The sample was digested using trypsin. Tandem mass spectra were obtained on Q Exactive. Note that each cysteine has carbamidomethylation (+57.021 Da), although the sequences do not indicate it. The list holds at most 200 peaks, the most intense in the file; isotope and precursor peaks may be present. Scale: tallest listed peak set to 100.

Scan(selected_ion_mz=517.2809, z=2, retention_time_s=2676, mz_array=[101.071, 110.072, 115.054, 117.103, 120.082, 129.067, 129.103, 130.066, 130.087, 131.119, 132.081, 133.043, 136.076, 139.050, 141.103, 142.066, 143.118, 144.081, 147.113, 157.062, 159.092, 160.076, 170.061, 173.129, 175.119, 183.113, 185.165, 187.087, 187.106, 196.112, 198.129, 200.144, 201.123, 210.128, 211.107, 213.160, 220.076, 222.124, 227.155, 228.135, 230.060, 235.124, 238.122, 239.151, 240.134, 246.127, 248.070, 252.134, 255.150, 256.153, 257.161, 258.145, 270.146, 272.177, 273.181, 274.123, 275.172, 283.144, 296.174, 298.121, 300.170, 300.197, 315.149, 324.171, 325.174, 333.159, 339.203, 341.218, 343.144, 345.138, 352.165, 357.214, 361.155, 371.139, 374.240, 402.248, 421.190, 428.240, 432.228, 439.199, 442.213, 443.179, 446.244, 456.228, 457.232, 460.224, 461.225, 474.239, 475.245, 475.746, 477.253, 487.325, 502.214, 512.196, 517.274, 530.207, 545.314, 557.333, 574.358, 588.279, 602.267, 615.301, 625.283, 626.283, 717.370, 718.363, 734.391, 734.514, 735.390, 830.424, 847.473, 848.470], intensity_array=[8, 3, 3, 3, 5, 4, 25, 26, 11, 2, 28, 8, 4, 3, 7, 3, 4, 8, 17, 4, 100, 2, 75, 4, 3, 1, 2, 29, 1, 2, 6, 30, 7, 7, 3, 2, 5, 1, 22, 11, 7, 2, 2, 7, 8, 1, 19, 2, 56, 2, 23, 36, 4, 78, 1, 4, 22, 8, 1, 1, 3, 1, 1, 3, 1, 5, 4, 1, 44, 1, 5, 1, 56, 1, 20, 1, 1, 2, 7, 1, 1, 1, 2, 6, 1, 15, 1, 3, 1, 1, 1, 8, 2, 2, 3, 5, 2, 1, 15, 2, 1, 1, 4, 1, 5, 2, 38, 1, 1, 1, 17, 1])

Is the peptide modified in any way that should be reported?
Modifications to report: none.

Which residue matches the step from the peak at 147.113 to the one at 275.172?
Difference 128.059, in line with glutamine (Q) (residue mass 128.059).

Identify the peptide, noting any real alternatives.
WICSLVQK
Match confidence: 0.99
Other candidates: none close

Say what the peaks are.
101.071 is imm. Q, 129.103 is y1-H2O, 130.087 is y1-NH3, 133.043 is imm. C(cam), 147.113 is y1, 159.092 is imm. W, 257.161 is y2-H2O, 258.145 is y2-NH3, 272.177 is a2, 273.181 is a2 iso1, 275.172 is y2, 300.170 is b2, 341.218 is int. LVQ, 343.144 is int. ICS-H2O, 357.214 is y3-NH3, 361.155 is int. ICS, 374.240 is y3, 460.224 is int. CSLV, 461.225 is int. CSLV iso1, 474.239 is int. ICSL, 475.245 is int. ICSL iso1, 487.325 is y4, 557.333 is y5-NH3, 574.358 is y5, 734.391 is y6, 735.390 is y6 iso1, 847.473 is y7, 848.470 is y7 iso1

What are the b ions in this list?
b2.

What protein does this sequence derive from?
Phospho-sugar mutase (pgcA, A0A0B7H150, Treponema phagedenis), residues 387 to 394.

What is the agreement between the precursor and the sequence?
Calc. m/z 517.2786, error +4.5 ppm.

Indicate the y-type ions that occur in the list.
y1, y2, y3, y4, y5, y6 and y7.